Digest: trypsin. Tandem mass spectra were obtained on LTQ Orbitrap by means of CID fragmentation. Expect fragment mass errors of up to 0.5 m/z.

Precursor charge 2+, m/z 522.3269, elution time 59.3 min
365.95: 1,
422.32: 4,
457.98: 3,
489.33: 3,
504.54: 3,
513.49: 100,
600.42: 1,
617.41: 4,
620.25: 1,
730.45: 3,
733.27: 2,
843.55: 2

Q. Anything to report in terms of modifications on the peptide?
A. No, nothing to report.

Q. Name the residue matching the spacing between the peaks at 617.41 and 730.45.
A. Peak-to-peak difference 113.04; matches leucine or isoleucine (L/I), residue mass 113.08.

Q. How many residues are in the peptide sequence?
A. Its length is 9 residues.

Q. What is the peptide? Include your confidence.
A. EALLQTIKK
Confidence: 99%

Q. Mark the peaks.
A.
- y4, 489.33
- y5, 617.41
- y6, 730.45
- y7++, 422.32
- y8++, 457.98
- precursor-H2O++, 513.49